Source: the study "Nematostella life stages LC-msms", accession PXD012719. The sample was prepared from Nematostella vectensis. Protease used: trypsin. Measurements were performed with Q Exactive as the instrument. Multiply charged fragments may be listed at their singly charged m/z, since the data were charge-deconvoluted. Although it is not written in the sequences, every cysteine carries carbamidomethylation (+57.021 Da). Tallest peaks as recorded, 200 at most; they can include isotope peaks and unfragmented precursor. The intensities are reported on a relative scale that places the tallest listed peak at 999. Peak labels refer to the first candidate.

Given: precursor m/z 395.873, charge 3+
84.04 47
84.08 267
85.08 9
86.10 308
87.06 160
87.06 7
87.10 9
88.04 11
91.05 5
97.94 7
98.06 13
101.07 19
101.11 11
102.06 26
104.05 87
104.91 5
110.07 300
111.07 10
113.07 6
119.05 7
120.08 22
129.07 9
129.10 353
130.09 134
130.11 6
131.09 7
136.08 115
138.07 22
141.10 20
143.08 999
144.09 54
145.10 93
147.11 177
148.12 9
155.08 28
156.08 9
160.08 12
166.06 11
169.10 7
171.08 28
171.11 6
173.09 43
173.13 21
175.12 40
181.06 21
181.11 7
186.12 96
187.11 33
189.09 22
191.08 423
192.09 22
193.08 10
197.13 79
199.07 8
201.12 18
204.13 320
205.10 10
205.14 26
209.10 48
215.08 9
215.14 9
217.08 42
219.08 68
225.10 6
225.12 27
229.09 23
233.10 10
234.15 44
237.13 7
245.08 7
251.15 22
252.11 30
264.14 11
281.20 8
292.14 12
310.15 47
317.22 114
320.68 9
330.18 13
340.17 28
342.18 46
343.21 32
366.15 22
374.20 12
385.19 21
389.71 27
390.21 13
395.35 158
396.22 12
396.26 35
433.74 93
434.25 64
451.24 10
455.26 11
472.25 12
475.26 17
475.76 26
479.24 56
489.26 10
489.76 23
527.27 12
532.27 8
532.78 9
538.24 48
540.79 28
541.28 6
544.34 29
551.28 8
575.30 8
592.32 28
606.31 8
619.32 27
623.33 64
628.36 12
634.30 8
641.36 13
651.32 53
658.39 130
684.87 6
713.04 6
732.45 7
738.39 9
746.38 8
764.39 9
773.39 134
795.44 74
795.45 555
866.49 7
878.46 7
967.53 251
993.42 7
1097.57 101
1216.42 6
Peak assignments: imm. K-NH3 at 84.08; imm. K-NH3 13C at 85.08; imm. L/I at 86.10; imm. N at 87.06; imm. L/I 13C at 87.10; imm. K at 101.11; imm. M at 104.05; imm. H at 110.07; imm. H 13C at 111.07; y1-H2O at 129.10; y1-NH3 at 130.09; y1-H2O 13C at 130.11; y1-NH3 13C at 131.09; internal TA-CO at 145.10; y1 at 147.11; y1 13C at 148.12; internal TA-H2O at 155.08; internal LG at 171.11; internal TA at 173.09; internal AH-CO at 181.11; y2-H2O at 186.12; y2-NH3 at 187.11; a2 at 191.08; a2 13C at 192.09; y2 at 204.13; internal MT-CO at 205.10; y2 13C at 205.14; internal AH at 209.10; internal MT-H2O at 215.08; b2 at 219.08; internal NN at 229.09; internal MT at 233.10; internal HN at 252.11; internal TAH-H2O at 292.14; internal TAH at 310.15; y3 at 317.22; internal NNL at 342.18; internal HNN at 366.15; y7-NH3(2+) at 389.71; y8(2+) at 433.74; internal NNLL at 455.26; y9-NH3(2+) at 475.76; internal HNNL at 479.24; y10-H2O(2+) at 540.79; y10-NH3(2+) at 541.28; y5 at 544.34; y6-NH3 at 641.36; y6 at 658.39; y7 at 795.45; y8 at 866.49; y9 at 967.53
Plausible peptides: {"SMTAHNNLLGK": 0.99}
Modifications: none
Monoisotopic mass: 1184.5972 Da
Intensity explained: 61%